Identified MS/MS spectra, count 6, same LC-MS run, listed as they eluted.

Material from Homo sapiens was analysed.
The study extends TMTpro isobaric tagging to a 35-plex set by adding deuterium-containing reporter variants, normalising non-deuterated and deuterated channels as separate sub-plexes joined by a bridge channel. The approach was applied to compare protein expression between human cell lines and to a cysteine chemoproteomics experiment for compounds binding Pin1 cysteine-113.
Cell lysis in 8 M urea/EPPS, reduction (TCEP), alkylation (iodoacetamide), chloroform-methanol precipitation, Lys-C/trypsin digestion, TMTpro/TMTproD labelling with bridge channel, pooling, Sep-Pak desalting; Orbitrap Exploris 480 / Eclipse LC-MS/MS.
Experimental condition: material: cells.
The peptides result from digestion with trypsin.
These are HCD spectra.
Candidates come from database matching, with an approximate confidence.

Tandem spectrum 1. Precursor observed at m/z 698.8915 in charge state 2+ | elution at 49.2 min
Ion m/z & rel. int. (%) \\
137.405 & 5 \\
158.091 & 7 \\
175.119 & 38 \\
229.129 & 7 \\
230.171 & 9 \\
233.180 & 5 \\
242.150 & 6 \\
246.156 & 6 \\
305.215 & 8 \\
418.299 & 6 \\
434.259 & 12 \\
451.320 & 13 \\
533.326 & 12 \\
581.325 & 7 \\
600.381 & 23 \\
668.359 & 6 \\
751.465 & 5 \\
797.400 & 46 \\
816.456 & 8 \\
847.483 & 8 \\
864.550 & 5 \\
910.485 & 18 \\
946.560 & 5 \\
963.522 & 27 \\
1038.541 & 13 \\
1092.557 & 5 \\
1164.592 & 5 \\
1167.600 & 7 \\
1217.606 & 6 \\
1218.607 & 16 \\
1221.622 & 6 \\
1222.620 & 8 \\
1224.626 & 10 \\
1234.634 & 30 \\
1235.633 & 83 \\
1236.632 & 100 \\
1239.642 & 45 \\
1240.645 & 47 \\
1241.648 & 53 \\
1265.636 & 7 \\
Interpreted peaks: 158.091 [y(1)-NH3], 175.119 [y(1)], 229.129 [y(2)-NH3], 246.156 [y(2)], 305.215 [whole tag], 434.259 [b(1)], 581.325 [b(2)], 600.381 [y(5)], 668.359 [b(3)], 797.400 [b(4)], 816.456 [y(7)], 910.485 [b(5)], 963.522 [y(8)], 1038.541 [b(6)]
Rank 1: [+304.2071]-EFSEIQLAR (99%)

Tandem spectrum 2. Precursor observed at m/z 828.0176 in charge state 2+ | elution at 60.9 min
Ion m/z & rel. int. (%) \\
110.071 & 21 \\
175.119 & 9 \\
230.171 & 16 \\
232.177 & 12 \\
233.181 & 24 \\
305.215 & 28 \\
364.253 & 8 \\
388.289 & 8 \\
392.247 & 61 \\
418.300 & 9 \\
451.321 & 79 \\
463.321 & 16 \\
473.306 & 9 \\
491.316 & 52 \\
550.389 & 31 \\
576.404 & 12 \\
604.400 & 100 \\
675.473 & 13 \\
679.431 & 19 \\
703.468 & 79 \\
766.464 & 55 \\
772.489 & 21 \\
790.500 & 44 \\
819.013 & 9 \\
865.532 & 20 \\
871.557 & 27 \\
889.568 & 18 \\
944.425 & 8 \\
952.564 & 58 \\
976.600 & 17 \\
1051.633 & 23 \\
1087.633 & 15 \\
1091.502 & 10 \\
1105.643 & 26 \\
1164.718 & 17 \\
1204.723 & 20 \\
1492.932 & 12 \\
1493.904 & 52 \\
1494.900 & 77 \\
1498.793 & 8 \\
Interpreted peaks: 305.215 [whole tag], 364.253 [a(1)], 392.247 [b(1)], 451.321 [y(1)], 463.321 [a(2)], 473.306 [b(2)-H2O], 491.316 [b(2)], 550.389 [y(2)], 576.404 [a(3)], 604.400 [b(3)], 675.473 [a(4)], 679.431 [y(3)], 703.468 [b(4)], 766.464 [y(4)], 772.489 [b(5)-H2O], 790.500 [b(5)], 819.013 [parent-H2O 2+], 865.532 [y(5)], 871.557 [b(6)-H2O], 889.568 [b(6)], 952.564 [y(6)], 976.600 [b(7)], 1051.633 [y(7)], 1087.633 [b(8)-H2O], 1105.643 [b(8)], 1164.718 [y(8)], 1204.723 [b(9)]
Rank 1: [+304.2071]-SVLVSVSEVK[+304.2071] (99%)

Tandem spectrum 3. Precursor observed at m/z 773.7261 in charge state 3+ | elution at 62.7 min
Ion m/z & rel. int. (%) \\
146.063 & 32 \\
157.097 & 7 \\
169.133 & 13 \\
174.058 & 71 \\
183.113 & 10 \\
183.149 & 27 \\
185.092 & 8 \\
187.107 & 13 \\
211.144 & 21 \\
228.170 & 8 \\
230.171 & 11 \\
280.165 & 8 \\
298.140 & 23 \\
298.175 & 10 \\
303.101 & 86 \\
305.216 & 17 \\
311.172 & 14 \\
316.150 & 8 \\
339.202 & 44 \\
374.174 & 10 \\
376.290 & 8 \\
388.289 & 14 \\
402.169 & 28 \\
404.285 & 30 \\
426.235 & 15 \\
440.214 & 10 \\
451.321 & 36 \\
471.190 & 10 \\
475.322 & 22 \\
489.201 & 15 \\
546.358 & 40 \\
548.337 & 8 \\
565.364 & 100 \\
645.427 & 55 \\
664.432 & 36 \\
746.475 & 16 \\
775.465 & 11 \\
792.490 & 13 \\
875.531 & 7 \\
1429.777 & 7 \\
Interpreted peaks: 146.063 [a(1)], 157.097 [int. SP-CO], 174.058 [b(1)], 183.149 [int. PL-CO], 185.092 [int. SP], 187.107 [int. VS], 211.144 [int. PL], 280.165 [int. SPL-H2O], 298.140 [int. EVS-H2O], 298.175 [int. SPL], 303.101 [b(2)], 305.216 [whole tag], 311.172 [int. PVN], 316.150 [int. EVS], 339.202 [int. PLQ], 374.174 [a(3)], 402.169 [b(3)], 426.235 [int. SPLQ], 440.214 [int. PVNE], 451.321 [y(1)], 471.190 [b(4)-H2O], 489.201 [b(4)], 548.337 [y(2)-NH3], 565.364 [y(2)], 664.432 [y(3)], 775.465 [y(4)-NH3], 792.490 [y(4)], 875.531 [y(5)-CH4SO]
Rank 1: [+42.0106]-MEVSPLQPVNENM[+15.9949]QVNK[+304.2071] (99%)

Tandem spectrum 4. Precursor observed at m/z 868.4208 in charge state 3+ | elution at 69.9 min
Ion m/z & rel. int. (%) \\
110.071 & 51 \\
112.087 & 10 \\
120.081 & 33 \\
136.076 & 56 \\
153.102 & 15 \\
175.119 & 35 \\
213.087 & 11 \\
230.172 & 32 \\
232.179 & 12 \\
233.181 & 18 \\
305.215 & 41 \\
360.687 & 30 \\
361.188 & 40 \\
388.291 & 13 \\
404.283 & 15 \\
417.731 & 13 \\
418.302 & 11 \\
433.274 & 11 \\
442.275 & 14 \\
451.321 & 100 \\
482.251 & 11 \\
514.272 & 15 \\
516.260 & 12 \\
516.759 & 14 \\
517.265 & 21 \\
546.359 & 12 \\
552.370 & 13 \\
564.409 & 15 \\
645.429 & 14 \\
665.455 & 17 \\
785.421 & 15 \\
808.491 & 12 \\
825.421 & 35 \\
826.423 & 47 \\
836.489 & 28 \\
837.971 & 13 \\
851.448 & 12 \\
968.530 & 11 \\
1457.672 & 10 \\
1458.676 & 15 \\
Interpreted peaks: 110.071 [imm(H)], 112.087 [imm(R-NH3)], 136.076 [imm(Y)], 175.119 [y(1)], 305.215 [whole tag], 360.687 [b(3) 2+], 442.275 [b(1)], 514.272 [y(4)], 516.260 [b(6)-H2O 2+], 516.759 [b(6)-H2O 2+ 13C], 825.421 [y(7)]
Rank 1: [+304.2071]-HYDLESVPMTWDPVDQNPR (90%)

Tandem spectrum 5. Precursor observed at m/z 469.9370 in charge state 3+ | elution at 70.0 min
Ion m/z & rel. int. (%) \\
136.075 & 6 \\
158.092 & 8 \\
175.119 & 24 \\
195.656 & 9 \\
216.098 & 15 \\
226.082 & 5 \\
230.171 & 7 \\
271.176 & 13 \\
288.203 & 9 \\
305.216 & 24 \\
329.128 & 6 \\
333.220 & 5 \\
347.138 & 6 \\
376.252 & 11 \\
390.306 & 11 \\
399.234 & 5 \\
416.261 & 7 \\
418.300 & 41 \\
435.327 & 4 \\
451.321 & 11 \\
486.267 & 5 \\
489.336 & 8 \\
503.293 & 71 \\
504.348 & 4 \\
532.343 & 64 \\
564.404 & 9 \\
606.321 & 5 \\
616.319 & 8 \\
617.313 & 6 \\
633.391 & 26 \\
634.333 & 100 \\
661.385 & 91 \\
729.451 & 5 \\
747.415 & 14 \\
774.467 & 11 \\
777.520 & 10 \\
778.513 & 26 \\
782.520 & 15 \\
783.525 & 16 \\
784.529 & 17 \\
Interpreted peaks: 158.092 [y(1)-NH3], 175.119 [y(1)], 216.098 [int. SQ], 271.176 [y(2)-NH3], 288.203 [y(2)], 305.216 [whole tag], 329.128 [int. MSQ-H2O], 347.138 [int. MSQ], 390.306 [a(1)], 399.234 [y(3)-NH3], 416.261 [y(3)], 418.300 [b(1)], 486.267 [y(4)-NH3], 503.293 [y(4)], 504.348 [a(2)], 532.343 [b(2)], 616.319 [y(5)-H2O], 617.313 [y(5)-NH3], 633.391 [a(3)], 634.333 [y(5)], 661.385 [b(3)], 747.415 [y(6)], 774.467 [b(4)]
Rank 1: [+304.2071]-LNELMSQIR (99%)

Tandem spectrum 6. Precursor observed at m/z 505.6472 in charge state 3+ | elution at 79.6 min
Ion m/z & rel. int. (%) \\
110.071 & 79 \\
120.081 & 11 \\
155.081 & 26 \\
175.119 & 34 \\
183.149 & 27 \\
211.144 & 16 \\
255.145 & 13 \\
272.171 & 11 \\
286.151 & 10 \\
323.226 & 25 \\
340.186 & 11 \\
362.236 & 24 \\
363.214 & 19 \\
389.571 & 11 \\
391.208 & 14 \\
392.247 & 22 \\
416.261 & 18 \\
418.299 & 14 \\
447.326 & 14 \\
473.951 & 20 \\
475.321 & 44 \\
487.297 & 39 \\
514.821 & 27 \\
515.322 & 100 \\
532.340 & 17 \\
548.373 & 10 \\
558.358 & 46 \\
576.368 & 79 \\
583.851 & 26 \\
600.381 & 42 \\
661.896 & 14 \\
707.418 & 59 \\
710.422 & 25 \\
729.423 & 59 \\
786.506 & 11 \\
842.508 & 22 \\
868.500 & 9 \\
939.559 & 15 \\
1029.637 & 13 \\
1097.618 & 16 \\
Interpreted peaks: 175.119 [y(1)], 183.149 [int. PL-CO], 211.144 [int. PL], 286.151 [y(2)-NH3], 340.186 [int. PLE], 362.236 [b(1)], 416.261 [y(3)], 447.326 [a(2)], 475.321 [b(2)], 487.297 [y(4)], 548.373 [a(3)], 558.358 [b(3)-H2O], 576.368 [b(3)], 600.381 [y(5)], 729.423 [y(6)], 786.506 [b(5)], 842.508 [y(7)], 939.559 [y(8)]
Rank 1: [+304.2071]-GLTPLELALQR (99%)